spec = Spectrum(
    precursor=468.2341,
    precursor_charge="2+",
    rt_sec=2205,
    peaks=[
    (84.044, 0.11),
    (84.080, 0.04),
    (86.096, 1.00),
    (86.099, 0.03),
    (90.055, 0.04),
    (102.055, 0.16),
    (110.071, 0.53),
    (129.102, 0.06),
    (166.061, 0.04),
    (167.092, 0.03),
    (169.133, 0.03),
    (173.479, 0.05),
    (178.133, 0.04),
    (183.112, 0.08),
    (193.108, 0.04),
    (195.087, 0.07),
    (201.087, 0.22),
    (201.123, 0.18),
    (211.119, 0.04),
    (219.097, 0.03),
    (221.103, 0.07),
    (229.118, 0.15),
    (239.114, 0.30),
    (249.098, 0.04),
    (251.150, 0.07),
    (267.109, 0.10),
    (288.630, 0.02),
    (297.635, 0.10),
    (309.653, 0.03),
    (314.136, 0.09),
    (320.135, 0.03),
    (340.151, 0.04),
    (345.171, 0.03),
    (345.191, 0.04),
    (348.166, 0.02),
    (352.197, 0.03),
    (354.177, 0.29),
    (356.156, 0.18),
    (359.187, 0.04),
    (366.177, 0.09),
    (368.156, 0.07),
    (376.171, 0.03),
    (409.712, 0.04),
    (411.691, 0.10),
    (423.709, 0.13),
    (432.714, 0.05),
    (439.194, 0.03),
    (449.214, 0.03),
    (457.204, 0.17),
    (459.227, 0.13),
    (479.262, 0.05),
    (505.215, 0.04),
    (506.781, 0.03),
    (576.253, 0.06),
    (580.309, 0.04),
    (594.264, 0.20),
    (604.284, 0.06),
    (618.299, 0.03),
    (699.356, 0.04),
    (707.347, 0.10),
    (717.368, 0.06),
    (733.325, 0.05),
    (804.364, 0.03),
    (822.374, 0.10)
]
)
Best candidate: LDIHTHEA - very strong, 99%
Mods: none | Monoisotopic mass: 934.4508 Da | Precursor mass error: +3.0 ppm | Backbone bonds with an ion: 7 of 7 | Protein: Integrator complex subunit 8 (INTS8, Q75QN2) | Residues: 618-625 | Organism: Homo sapiens | Neutral mass: 934.454 Da | Residues whose order the peaks leave open: none
Peak annotations: 90.055 y1 +A; 219.097 y2 +E; 356.156 y3 +H; 457.204 y4 +T; 594.264 y5 +H; 297.635 y5(2+); 707.347 y6 +I; 354.177 y6(2+); 822.374 y7 +D; 411.691 y7(2+); 229.118 b2 +LD; 479.262 b4 +IH; 580.309 b5 +T; 717.368 b6 +H; 359.187 b6(2+); 423.709 b7(2+) +E; 201.087 y2-18; 439.194 y4-18; 576.253 y5-18; 288.630 y5-18(2+); 345.171 y6-18(2+); 804.364 y7-18; 699.356 b6-18; 201.123 a2; 459.227 precursor-18(2+); 211.119 int HT-28; 221.103 int HT-18; 239.114 int HT; 249.098 int HE-18; 251.150 int IH; 267.109 int HE; 352.197 int IHT; 366.177 int DIH; 368.156 int THE; 376.171 int HTH; 505.215 int HTHE; 84.044 imm(E-18); 86.096 imm(L/I); 102.055 imm(E); 110.071 imm(H)

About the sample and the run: Taxonomy: Homo sapiens. Sample details: run type: fraction series; strain: SK-N-MC expressing HLA-A*02:01; material: cells; health: Ewing sarcoma; treatment: interferon gamma; dose: 100 IU/mL; time: 24 h; extract: HLA class I peptides (bb7.2 immunoprecipitation); fraction: 5. Digestion protocol: none (no protease). Setup: Orbitrap Fusion, HCD.